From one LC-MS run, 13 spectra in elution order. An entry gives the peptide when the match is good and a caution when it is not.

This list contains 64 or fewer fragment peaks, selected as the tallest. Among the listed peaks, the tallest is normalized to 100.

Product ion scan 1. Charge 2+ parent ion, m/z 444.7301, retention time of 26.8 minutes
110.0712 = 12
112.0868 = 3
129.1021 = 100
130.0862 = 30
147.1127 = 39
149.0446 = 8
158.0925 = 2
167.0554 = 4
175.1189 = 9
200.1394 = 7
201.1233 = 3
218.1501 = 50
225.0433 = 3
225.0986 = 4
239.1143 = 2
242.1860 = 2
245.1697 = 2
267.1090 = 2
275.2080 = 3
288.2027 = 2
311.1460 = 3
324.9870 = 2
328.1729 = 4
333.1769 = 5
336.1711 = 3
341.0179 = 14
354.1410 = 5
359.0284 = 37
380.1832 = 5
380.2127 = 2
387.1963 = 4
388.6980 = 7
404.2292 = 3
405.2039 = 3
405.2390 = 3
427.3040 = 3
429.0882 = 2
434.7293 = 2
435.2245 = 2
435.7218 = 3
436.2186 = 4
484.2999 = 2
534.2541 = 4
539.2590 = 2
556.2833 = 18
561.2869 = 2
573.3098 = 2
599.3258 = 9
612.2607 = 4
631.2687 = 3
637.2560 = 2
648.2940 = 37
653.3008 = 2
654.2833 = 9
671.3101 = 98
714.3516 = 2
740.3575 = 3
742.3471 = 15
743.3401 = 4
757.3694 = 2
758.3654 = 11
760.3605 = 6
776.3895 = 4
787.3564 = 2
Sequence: NGRLDDAK
ID confidence: 0.99
Calculated monoisotopic mass: 887.4461 Da
Precursor error: -0.5 ppm
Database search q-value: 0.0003
Peak assignments:
112.09 → imm(R-NH3)
129.10 → y1-H2O
130.09 → y1-NH3
147.11 → y1
200.14 → y2-H2O
201.12 → y2-NH3
218.15 → y2
311.15 → b3-NH3
328.17 → b3
333.18 → y3
435.72 → p-H2O++
436.22 → p-NH3++
539.26 → b5-NH3
556.28 → b5
561.29 → y5
653.30 → b6-H2O
654.28 → b6-NH3
671.31 → b6
714.35 → a7
742.35 → b7

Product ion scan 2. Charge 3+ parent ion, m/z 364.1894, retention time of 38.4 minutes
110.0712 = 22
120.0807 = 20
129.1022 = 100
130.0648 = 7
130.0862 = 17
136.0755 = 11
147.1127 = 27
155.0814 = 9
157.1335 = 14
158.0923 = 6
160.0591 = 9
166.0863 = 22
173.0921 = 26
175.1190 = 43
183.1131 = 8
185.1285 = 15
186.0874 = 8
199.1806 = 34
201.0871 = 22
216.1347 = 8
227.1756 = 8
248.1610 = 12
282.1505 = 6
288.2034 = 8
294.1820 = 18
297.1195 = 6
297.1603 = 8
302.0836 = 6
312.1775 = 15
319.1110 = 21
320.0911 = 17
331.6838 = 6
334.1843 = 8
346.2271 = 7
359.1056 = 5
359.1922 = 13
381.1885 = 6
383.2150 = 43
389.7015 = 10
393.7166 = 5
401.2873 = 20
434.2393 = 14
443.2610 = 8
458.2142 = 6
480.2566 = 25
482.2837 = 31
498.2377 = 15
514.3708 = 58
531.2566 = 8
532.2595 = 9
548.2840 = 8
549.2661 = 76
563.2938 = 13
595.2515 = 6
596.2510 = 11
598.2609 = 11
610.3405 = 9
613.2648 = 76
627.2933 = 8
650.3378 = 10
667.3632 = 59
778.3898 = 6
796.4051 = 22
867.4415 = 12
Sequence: QGKWDVETK
ID confidence: 0.90
Calculated monoisotopic mass: 1089.5455 Da
Precursor error: +0.8 ppm
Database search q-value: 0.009
Peak assignments:
129.10 → y1-H2O
130.09 → y1-NH3
147.11 → y1
158.09 → a2
186.09 → b2
248.16 → y2
297.16 → b3-NH3
359.19 → y3-H2O
598.26 → b5-NH3

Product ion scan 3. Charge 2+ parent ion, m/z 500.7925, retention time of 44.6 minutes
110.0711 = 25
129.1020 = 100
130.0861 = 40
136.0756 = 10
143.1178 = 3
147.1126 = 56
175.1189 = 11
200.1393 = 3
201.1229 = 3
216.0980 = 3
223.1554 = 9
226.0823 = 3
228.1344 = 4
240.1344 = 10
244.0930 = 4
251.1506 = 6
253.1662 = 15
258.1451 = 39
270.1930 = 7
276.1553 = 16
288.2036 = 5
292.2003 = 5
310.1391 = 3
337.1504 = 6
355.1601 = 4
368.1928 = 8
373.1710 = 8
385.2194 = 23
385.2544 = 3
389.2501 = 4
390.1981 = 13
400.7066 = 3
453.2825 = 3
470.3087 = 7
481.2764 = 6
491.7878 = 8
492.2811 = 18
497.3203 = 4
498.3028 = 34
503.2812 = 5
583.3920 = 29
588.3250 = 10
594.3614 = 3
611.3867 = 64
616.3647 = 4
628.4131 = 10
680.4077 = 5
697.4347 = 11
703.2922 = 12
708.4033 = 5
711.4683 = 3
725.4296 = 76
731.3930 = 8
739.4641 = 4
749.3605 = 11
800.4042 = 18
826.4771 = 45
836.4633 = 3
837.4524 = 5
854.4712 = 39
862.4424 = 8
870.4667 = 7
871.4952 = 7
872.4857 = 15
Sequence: IRDLLNEK
ID confidence: 0.99
Calculated monoisotopic mass: 999.5713 Da
Precursor error: -0.8 ppm
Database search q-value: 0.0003
Peak assignments:
129.10 → y1-H2O
130.09 → y1-NH3
147.11 → y1
200.14 → internal-LN-CO
216.10 → internal-NE-CO
226.08 → internal-NE-H2O
228.13 → internal-LN
244.09 → internal-NE
253.17 → b2-NH3
258.15 → y2-H2O
270.19 → b2
276.16 → y2
368.19 → b3-NH3
373.17 → y3-NH3
385.22 → b3
390.20 → y3
470.31 → a4
481.28 → b4-NH3
491.79 → p-H2O++
492.28 → p-NH3++
498.30 → b4
503.28 → y4
583.39 → a5
594.36 → b5-NH3
611.39 → b5
616.36 → y5
697.43 → a6
708.40 → b6-NH3
725.43 → b6
731.39 → y6
826.48 → a7
836.46 → b7-H2O
837.45 → b7-NH3
854.47 → b7
870.47 → y7-NH3

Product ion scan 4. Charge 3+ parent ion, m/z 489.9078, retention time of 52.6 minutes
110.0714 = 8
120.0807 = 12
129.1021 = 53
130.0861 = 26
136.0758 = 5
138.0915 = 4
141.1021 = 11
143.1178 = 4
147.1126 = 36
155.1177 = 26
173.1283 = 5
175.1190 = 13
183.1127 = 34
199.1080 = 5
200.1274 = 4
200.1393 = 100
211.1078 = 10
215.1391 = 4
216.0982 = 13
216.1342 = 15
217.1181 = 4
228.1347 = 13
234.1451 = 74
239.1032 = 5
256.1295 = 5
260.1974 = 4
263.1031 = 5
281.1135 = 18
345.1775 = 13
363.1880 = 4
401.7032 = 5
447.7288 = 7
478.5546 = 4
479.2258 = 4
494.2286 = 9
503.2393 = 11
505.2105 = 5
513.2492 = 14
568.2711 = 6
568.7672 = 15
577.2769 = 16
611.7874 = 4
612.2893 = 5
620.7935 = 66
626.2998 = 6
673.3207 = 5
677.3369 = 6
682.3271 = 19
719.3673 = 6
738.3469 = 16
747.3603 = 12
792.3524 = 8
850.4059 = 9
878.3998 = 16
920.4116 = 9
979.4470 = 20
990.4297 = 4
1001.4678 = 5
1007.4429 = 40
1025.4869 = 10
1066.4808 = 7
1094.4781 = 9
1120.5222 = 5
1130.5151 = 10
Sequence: NLSQMRPFMESK
ID confidence: 0.99
Calculated monoisotopic mass: 1466.7010 Da
Precursor error: +0.4 ppm
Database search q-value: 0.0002
Peak assignments:
120.08 → imm(F)
129.10 → y1-H2O
130.09 → y1-NH3
147.11 → y1
200.14 → a2
211.11 → b2-NH3
216.10 → internal-SQ
216.13 → y2-H2O
217.12 → y2-NH3
228.13 → b2
234.15 → y2
239.10 → y4-NH3++
345.18 → y3-H2O
363.19 → y3
447.73 → y7++
494.23 → y4
503.24 → internal-SQMR
505.21 → internal-PFME
513.25 → y8++
568.27 → y9-H2O++
568.77 → y9-NH3++
577.28 → y9++
611.79 → y10-H2O++
612.29 → y10-H2O++ isotope
620.79 → y10++
677.34 → y11++
738.35 → y6
1025.49 → y8

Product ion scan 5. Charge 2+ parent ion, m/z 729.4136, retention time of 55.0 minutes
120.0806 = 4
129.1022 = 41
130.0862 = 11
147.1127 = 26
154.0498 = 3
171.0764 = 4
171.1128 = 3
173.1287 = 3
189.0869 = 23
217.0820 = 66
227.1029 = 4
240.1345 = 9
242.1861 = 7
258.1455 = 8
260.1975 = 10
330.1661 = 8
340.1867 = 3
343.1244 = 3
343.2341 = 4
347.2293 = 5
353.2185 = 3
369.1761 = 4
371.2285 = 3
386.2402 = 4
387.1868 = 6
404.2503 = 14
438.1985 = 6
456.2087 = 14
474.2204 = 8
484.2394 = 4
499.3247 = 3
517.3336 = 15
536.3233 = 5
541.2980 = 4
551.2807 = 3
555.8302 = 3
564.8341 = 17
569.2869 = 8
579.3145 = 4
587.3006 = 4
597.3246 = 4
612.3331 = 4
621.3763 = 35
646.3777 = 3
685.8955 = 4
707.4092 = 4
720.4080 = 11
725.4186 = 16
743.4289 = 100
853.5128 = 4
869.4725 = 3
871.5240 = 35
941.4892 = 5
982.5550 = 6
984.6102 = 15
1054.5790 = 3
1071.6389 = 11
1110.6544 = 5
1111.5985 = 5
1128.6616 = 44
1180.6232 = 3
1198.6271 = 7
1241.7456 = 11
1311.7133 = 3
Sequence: SEIGSLKPEIGSLK
ID confidence: 0.99
Calculated monoisotopic mass: 1456.8137 Da
Precursor error: -0.7 ppm
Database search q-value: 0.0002
Peak assignments:
129.10 → y1-H2O
130.09 → y1-NH3
147.11 → y1
171.11 → internal-IG
189.09 → a2
217.08 → b2
227.10 → internal-PE
240.13 → internal-IGS-H2O
242.19 → y2-H2O
258.15 → internal-IGS
260.20 → y2
330.17 → b3
340.19 → internal-PEI
347.23 → y3
369.18 → b4-H2O
371.23 → internal-IGSL
386.24 → y4-H2O
387.19 → b4
404.25 → y4
456.21 → b5-H2O
474.22 → b5
484.24 → internal-PEIGS
499.32 → y5-H2O
517.33 → y5
536.32 → y10++
555.83 → y11-H2O++
564.83 → y11++
569.29 → b6-H2O
587.30 → b6
597.32 → internal-PEIGSL
621.38 → y12++
646.38 → y6
685.90 → y13++
720.41 → p-H2O++
725.42 → y7-H2O
743.43 → y7
853.51 → y8-H2O
871.52 → y8
941.49 → b9
984.61 → y9
1054.58 → b10
1071.64 → y10
1110.65 → y11-H2O
1111.60 → b11
1128.66 → y11
1180.62 → b12-H2O
1198.63 → b12
1241.75 → y12
1311.71 → b13

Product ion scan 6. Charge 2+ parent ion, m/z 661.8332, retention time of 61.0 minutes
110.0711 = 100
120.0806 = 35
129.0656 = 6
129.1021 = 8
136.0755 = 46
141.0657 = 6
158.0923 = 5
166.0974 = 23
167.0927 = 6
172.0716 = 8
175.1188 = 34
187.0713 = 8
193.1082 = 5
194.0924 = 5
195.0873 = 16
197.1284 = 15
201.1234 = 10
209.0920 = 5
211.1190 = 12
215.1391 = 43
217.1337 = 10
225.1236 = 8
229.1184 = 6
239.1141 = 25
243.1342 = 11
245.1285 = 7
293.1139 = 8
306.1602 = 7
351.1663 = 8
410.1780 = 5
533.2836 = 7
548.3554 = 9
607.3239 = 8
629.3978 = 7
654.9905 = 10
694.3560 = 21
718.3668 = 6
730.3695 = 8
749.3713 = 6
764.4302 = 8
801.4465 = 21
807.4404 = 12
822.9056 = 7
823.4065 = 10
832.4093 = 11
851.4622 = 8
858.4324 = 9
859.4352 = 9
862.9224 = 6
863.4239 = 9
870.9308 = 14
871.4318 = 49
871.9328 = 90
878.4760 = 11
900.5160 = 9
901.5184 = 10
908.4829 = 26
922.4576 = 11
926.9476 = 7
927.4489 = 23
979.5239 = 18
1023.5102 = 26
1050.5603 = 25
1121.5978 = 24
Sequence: ADLDGSTDFIIR
ID confidence: 0.99
Calculated monoisotopic mass: 1321.6514 Da
Precursor error: +0.3 ppm
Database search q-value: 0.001
Peak assignments:
120.08 → imm(F)
158.09 → y1-NH3
175.12 → y1
187.07 → b2
548.36 → y4
764.43 → y6
851.46 → y7
908.48 → y8
1023.51 → y9
Further peaks fit a co-eluting peptide: EIGNIGSGHAATALSTMLSR (3+), giving b2 243.13, y5 607.32, y6 694.36, y7 807.44, y8 878.48, y9 979.52, y10 1050.56, y11 1121.60

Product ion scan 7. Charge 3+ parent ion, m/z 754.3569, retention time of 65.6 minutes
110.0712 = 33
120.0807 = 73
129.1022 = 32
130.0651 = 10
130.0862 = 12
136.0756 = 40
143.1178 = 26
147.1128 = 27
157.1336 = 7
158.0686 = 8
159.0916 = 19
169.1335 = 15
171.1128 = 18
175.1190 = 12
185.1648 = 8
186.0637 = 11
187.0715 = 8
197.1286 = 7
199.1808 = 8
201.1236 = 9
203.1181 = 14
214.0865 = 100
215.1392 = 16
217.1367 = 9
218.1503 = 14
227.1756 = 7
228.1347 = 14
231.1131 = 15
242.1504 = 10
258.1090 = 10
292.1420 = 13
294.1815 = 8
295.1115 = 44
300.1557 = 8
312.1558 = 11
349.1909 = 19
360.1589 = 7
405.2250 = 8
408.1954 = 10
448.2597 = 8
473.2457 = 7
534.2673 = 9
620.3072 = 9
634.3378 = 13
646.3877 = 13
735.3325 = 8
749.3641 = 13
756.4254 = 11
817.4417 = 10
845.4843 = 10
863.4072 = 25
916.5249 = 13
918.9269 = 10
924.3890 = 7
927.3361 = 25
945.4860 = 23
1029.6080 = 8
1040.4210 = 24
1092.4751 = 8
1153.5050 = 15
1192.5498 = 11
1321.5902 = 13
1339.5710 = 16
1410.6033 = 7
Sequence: FM(+15.99)IQPGHIESC(+57.02)PVDWVMAK
ID confidence: 0.99
Calculated monoisotopic mass: 2260.0479 Da
Precursor error: +0.4 ppm
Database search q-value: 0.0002
Peak assignments:
110.07 → imm(H)
120.08 → imm(F)
129.10 → y1-H2O
130.09 → y1-NH3
147.11 → y1
159.09 → imm(W)
201.12 → y2-NH3
218.15 → y2
231.11 → b2-CH4SO
292.14 → internal-PGH
295.11 → b2
312.16 → internal-PVD
349.19 → y3
405.23 → internal-PGHI
408.20 → b3
448.26 → y4
473.25 → y8++
534.27 → internal-PGHIE
634.34 → y5
749.36 → y6
863.41 → y15++
918.93 → y16-NH3++
945.49 → y8
1192.55 → y10
1321.59 → y11

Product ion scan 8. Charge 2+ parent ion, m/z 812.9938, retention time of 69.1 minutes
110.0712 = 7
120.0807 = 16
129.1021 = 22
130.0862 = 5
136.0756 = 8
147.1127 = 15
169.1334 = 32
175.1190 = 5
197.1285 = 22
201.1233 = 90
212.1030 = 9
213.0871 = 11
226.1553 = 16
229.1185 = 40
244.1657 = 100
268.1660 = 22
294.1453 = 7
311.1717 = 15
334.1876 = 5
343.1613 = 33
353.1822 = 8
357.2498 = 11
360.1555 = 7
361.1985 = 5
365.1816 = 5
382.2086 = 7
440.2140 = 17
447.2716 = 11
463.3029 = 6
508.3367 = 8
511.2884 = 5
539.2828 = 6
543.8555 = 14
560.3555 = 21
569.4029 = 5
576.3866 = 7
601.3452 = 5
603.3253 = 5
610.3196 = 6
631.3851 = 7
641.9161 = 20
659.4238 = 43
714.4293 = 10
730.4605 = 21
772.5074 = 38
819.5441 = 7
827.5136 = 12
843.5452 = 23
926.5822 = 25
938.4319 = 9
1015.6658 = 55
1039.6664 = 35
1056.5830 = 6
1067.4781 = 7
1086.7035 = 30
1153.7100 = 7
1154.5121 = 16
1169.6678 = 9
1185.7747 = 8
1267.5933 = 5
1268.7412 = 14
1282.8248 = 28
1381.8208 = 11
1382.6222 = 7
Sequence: DINPVAPVHLLVIPK
ID confidence: 0.65
Not ruled out: DINPVAPVHILVIPK [0.30]
I/L variants: identical fragment masses.
Peak assignments for the first candidate:
110.07 → imm(H)
129.10 → y1-H2O
130.09 → y1-NH3
147.11 → y1
169.13 → internal-PV-CO
197.13 → internal-PV
201.12 → a2
212.10 → internal-NP
226.16 → y2-H2O
229.12 → b2
244.17 → y2
268.17 → internal-PVA
311.17 → internal-NPV
334.19 → internal-PVH
343.16 → b3
357.25 → y3
382.21 → internal-NPVA
440.21 → b4
447.27 → internal-PVHL
463.30 → internal-VHLL
508.34 → y9++
511.29 → a5
539.28 → b5
543.86 → y10++
560.36 → internal-PVHLL
569.40 → y5
601.35 → internal-PVAPVH
610.32 → b6
641.92 → y12++
659.42 → internal-PVHLLV
819.54 → y7
1015.67 → y9
1056.58 → b10
1086.70 → y10
1169.67 → b11
1185.77 → y11
1268.74 → b12
1282.82 → y12
1381.82 → b13
Further peaks fit a co-eluting peptide: FPDLSEGYDLEWR (2+), giving y1 175.12, b3 360.16, y2 361.20, y4 603.33, y7 938.43, y8 1067.48, y9 1154.51, y10 1267.59, y11 1382.62

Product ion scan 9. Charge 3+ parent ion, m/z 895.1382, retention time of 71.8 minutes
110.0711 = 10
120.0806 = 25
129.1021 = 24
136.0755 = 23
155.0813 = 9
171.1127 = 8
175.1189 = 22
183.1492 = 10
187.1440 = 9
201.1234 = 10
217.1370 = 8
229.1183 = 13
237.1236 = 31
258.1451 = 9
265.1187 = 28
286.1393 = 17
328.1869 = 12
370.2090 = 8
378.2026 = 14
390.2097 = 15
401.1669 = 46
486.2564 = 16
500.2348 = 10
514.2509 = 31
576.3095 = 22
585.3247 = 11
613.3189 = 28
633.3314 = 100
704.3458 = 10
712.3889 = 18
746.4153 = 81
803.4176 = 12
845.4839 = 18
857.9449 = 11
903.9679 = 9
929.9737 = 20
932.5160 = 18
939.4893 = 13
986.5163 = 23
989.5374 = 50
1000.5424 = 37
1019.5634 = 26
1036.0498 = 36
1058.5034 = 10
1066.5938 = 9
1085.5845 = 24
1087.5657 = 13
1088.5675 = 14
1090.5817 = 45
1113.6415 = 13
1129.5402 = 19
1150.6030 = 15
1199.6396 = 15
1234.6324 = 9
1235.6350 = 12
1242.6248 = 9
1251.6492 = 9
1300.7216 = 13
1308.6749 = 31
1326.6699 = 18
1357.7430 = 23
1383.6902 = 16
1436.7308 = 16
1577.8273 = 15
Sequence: DGIDLVVIGSHGYGPITGSVLGSVSQR
ID confidence: 0.99
Calculated monoisotopic mass: 2682.3977 Da
Precursor error: -1.8 ppm
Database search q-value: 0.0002
Peak assignments:
110.07 → imm(H)
136.08 → imm(Y)
155.08 → internal-GP
175.12 → y1
201.12 → internal-ID-CO
229.12 → internal-ID
258.15 → a3
286.14 → b3
328.19 → internal-DLV
390.21 → y3
401.17 → b4
486.26 → a5
514.25 → b5
576.31 → y5
585.32 → a6
613.32 → b6
633.33 → y6
712.39 → b7
746.42 → y7
845.48 → y8
857.94 → y17++
929.97 → y19++
932.52 → y9
986.52 → y20++
989.54 → y10
1036.05 → y21++
1085.58 → y22++
1088.57 → b11-H2O
1090.58 → y11
1199.64 → y24++
1300.72 → y13
1326.67 → b13
1357.74 → y14
1383.69 → b14
1577.83 → y16
Further peaks fit a co-eluting peptide: IGIAGAGTMGSGIAQIFAR (2+), giving b2 171.11, y10 1019.56, y11 1150.60, y12 1251.65, y13 1308.67, y15 1436.73

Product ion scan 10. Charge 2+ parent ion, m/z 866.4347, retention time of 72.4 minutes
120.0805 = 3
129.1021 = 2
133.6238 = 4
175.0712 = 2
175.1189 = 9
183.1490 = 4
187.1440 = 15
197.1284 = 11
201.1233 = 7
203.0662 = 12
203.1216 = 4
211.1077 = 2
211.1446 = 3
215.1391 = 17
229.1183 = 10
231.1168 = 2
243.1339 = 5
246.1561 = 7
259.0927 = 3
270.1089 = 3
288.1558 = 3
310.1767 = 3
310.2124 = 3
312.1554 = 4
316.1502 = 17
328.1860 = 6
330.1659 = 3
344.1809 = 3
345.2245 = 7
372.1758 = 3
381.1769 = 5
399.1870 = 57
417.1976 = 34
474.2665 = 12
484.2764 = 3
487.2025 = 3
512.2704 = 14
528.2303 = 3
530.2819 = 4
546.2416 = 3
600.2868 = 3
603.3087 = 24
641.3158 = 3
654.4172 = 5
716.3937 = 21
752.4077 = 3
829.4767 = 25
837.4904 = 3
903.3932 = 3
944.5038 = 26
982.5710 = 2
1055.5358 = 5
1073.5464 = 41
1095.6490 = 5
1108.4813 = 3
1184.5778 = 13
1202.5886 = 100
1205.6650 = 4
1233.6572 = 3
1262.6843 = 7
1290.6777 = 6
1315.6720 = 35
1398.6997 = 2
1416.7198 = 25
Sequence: SDITIEEDLIEEVAR
ID confidence: 0.99
Calculated monoisotopic mass: 1730.8574 Da
Precursor error: -1.5 ppm
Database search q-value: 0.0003
Peak assignments:
175.07 → a2
175.12 → y1
187.14 → internal-IT-CO
197.13 → internal-IT-H2O
201.12 → internal-DI-CO
203.07 → b2
215.14 → internal-IT
229.12 → internal-DI
243.13 → internal-IE
246.16 → y2
259.09 → internal-EE
288.16 → a3
312.16 → internal-DIT-H2O
316.15 → b3
330.17 → internal-DIT
344.18 → internal-TIE
345.22 → y3
372.18 → internal-IEE
399.19 → b4-H2O
417.20 → b4
474.27 → y4
487.20 → internal-IEED
512.27 → b5-H2O
530.28 → b5
603.31 → y5
641.32 → b6-H2O
716.39 → y6
829.48 → y7
903.39 → b8
944.50 → y8
1055.54 → y9-H2O
1073.55 → y9
1184.58 → y10-H2O
1202.59 → y10
1315.67 → y11
1398.70 → y12-H2O
1416.72 → y12

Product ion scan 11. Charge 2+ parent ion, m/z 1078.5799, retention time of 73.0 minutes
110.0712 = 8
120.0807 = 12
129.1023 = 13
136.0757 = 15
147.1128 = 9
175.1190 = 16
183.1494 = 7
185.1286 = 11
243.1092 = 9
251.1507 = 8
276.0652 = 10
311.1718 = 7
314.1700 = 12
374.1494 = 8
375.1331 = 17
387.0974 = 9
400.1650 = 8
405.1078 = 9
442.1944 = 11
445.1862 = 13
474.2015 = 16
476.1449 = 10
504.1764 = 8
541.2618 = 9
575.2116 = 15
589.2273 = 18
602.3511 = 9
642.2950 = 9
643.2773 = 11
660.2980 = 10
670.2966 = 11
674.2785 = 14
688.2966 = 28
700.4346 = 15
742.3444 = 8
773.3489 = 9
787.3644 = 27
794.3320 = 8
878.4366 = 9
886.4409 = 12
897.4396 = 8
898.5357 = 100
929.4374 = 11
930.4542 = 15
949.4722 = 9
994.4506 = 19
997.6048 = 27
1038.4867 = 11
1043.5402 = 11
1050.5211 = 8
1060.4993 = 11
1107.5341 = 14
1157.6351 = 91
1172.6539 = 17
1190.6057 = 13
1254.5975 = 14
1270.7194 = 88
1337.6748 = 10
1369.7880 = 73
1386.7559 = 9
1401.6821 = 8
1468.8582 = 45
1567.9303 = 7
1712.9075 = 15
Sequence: LAEC(+57.02)DVVVIC(+57.02)VPTPLTITR
ID confidence: 0.99
Calculated monoisotopic mass: 2155.1381 Da
Precursor error: +3.3 ppm
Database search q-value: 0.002
Peak assignments:
175.12 → y1
185.13 → b2
276.07 → internal-C(+57.02)D
314.17 → b3
375.13 → internal-C(+57.02)DV
387.10 → internal-EC(+57.02)D-H2O
405.11 → internal-EC(+57.02)D
474.20 → b4
476.14 → internal-AEC(+57.02)D
504.18 → internal-EC(+57.02)DV
589.23 → b5
660.30 → a6
688.30 → b6
700.43 → y6
787.36 → b7
886.44 → b8
898.54 → y8
997.60 → y9
1157.64 → y10
1270.72 → y11
1369.79 → y12
1468.86 → y13
1567.93 → y14

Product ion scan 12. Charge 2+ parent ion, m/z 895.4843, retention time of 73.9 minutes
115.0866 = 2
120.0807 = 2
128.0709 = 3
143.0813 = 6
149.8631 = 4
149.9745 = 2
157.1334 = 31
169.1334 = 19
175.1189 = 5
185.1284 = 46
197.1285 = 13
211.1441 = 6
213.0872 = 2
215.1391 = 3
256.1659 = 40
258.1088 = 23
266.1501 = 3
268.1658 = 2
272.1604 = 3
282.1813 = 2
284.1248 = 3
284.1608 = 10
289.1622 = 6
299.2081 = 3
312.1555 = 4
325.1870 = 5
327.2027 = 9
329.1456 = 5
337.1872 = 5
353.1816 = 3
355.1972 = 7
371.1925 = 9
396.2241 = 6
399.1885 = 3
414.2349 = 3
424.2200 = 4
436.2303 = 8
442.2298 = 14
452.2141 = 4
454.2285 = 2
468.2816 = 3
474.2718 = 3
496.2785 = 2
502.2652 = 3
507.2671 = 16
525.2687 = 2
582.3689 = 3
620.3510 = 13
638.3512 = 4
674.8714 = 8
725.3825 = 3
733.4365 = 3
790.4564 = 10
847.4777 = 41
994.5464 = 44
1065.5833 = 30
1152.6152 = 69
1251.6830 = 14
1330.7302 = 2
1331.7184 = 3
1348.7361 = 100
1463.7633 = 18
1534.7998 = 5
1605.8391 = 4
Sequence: ALAADPVSAFGGIIAFNR
ID confidence: 0.99
Calculated monoisotopic mass: 1788.9523 Da
Precursor error: +1.0 ppm
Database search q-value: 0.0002
Peak assignments:
115.09 → internal-AA-CO
120.08 → imm(F)
143.08 → internal-AA
157.13 → a2
169.13 → internal-PV-CO
175.12 → y1
185.13 → b2
197.13 → internal-PV
213.09 → internal-DP
256.17 → b3
258.11 → internal-AAD
266.15 → internal-PVS-H2O
284.12 → internal-ADP
284.16 → internal-PVS
289.16 → y2
299.21 → a4
312.16 → internal-DPV
327.20 → b4
355.20 → internal-PVSA
371.19 → internal-LAAD
399.19 → internal-DPVS
414.23 → a5
424.22 → b5-H2O
436.23 → y3
442.23 → b5
502.27 → internal-PVSAF
507.27 → y4
620.35 → y5
638.35 → b7
674.87 → y13++
725.38 → b8
733.44 → y6
790.46 → y7
847.48 → y8
994.55 → y9
1065.58 → y10
1152.62 → y11
1251.68 → y12
1330.73 → y13-H2O
1331.72 → y13-NH3
1348.74 → y13
1463.76 → y14
1534.80 → y15
1605.84 → y16

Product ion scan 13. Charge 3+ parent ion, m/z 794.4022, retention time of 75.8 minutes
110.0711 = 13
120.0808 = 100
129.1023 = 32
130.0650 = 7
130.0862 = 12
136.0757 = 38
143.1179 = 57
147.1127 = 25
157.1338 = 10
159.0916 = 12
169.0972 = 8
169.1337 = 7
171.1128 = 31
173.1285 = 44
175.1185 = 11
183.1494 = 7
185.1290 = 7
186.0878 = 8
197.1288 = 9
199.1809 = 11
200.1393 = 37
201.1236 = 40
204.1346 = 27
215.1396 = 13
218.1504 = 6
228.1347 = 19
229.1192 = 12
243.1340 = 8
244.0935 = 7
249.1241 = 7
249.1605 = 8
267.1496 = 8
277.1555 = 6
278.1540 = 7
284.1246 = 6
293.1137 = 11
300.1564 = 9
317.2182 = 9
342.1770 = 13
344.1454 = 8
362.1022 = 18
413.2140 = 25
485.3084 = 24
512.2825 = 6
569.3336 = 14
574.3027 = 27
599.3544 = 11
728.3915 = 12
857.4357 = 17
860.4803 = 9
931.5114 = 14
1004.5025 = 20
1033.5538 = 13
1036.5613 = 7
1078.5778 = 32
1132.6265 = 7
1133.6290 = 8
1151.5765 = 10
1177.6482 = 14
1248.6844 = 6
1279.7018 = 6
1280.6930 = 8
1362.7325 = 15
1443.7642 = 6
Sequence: SIVDSITGEGLSAFFEENPAIGK
ID confidence: 0.90
Calculated monoisotopic mass: 2380.1798 Da
Precursor error: +2.1 ppm
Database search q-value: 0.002
Peak assignments:
120.08 → imm(F)
129.10 → y1-H2O
130.09 → y1-NH3
147.11 → y1
173.13 → a2
201.12 → b2
204.13 → y2
244.09 → internal-GEG
300.16 → internal-EGL
317.22 → y3
485.31 → y5
599.35 → y6
728.39 → y7
857.44 → y8
1004.50 → y9
1151.58 → y10

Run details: The digest was prepared with trypsin. Spectra were recorded on Orbitrap Exploris 480 using HCD fragmentation.